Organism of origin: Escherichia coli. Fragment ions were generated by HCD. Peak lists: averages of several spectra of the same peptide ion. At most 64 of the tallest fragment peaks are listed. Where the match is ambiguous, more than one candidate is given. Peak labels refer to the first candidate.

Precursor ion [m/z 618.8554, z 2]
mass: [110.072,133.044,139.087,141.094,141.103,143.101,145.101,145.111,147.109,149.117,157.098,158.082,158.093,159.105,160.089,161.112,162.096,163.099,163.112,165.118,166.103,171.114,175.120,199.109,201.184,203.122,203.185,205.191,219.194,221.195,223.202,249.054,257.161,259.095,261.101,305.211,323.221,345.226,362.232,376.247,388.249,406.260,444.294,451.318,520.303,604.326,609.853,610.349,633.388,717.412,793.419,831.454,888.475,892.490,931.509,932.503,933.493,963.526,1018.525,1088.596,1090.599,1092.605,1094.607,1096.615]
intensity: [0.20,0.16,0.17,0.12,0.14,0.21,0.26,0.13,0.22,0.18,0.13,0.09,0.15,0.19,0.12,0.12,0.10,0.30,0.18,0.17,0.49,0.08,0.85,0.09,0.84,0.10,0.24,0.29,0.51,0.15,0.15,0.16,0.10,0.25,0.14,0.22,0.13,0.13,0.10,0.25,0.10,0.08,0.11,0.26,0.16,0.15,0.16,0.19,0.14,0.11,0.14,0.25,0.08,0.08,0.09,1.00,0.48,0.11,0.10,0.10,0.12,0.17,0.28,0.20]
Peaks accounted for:
175.120 → y(1)
345.226 → y(3)
444.294 → y(4)
604.326 → y(5)
717.412 → y(6)
831.454 → y(7)
406.260 → b(1)
520.303 → b(2)
633.388 → b(3)
793.419 → b(4)
892.490 → b(5)
963.526 → b(6)
158.093 → y(1)-NH3
257.161 → y(2)-NH3
609.853 → parent-H2O^2+
610.349 → parent-NH3^2+
133.044 → immonium C(cam)
305.211 → whole tag
Top candidate: [iTRAQ8plex]-TNLC[Carbamidomethyl]VAVR, 99%
Mods: an iTRAQ 8-plex tag on the N-terminus and carbamidomethylation on C4 | Explained intensity: 25% | From protein: S-(hydroxymethyl)glutathione dehydrogenase (frmA, P25437) | Position in protein: 103-110 | Species: Escherichia coli | Order not shown by the fragments: none